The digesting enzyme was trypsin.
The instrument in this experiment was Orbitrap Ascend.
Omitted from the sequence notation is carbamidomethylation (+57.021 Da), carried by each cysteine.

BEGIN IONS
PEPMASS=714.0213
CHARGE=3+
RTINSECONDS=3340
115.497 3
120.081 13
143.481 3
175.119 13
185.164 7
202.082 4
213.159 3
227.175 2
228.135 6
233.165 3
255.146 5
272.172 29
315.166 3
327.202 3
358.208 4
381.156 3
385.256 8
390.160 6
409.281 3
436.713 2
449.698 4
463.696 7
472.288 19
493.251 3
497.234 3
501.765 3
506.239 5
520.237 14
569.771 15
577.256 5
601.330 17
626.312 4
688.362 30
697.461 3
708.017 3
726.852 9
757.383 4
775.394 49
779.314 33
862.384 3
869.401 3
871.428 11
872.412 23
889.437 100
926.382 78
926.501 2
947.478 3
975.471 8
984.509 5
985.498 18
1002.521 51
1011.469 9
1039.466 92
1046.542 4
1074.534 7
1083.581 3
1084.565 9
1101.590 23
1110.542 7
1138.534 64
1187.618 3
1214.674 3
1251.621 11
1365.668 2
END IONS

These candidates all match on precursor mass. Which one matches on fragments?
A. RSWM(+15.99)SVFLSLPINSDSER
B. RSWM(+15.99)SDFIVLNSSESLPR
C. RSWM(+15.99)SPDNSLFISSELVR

RSWM(+15.99)SDFIVLNSSESLPR, option B.

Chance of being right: 98%
Ions assigned: {"175.119": "y1", "272.172": "y2", "385.256": "y3", "472.288": "y4", "601.330": "y5", "688.362": "y6", "775.394": "y7", "889.437": "y8", "1002.521": "y9", "501.765": "y9²⁺", "1101.590": "y10", "1214.674": "y11", "577.256": "b4", "779.314": "b6", "390.160": "b6²⁺", "926.382": "b7", "463.696": "b7²⁺", "1039.466": "b8", "520.237": "b8²⁺", "1138.534": "b9", "569.771": "b9²⁺", "1251.621": "b10", "626.312": "b10²⁺", "1365.668": "b11", "726.852": "b12²⁺", "255.146": "y2-NH3", "228.135": "y4-NH3²⁺", "757.383": "y7-H2O", "871.428": "y8-H2O", "872.412": "y8-NH3", "436.713": "y8-NH3²⁺", "984.509": "y9-H2O", "985.498": "y9-NH3", "493.251": "y9-NH3²⁺", "1083.581": "y10-H2O", "1084.565": "y10-NH3", "381.156": "b6-H2O²⁺", "862.384": "b7-CH4SO", "975.471": "b8-CH4SO", "1074.534": "b9-CH4SO", "1187.618": "b10-CH4SO", "869.401": "b15-H2O²⁺", "1011.469": "a8", "1110.542": "a9", "708.017": "prec-H2O³⁺", "185.164": "internal IV-CO", "202.082": "internal NS", "213.159": "internal IV", "315.166": "internal LNS", "327.202": "internal VLN", "120.081": "imm F"}